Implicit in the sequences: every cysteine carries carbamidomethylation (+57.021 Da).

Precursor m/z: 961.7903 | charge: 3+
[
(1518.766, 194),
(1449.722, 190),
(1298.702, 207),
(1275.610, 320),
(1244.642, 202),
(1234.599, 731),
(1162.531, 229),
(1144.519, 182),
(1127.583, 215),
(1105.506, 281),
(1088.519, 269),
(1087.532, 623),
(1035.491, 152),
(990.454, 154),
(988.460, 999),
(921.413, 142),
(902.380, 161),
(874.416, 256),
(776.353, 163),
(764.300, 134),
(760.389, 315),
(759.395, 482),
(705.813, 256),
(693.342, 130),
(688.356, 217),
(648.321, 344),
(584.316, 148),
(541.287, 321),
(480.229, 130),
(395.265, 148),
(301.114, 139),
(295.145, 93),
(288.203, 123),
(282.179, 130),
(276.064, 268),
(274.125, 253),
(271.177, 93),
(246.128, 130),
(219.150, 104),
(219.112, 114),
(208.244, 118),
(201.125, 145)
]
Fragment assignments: y5 541.287, y6 688.356, y7 759.395, y8 874.416, y9 988.460, y10 1087.532, y11 1234.599, b3 301.114, b8 921.413, b10 1105.506, b11 1162.531, b12 1275.610, b11-H2O 1144.519, AF internal 219.112, LC-CO internal 246.128, LC internal 274.125, CD internal 276.064
Best candidate: NGEEFSKELAGLCDVFVNDAFGTAHR
Match probability: 90%
Close rivals: -
Error: +6.8 ppm
Share of listed intensity explained: 57%
Bonds covered: 12 of 25
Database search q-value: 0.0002
From protein: Phosphoglycerate kinase (pgk, B0MGD2)
Order not shown by the fragments: N1-E3, E4-E8, L9-A10, C13-V15, G22-R26

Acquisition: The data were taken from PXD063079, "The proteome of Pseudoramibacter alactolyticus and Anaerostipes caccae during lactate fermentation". The study covers Anaerostipes caccae and Pseudoramibacter alactolyticus. Recorded for this sample: material: cells; time: mid-exponential phase. The sample was digested using trypsin. Note that the data were acquired on Q Exactive with HCD fragmentation.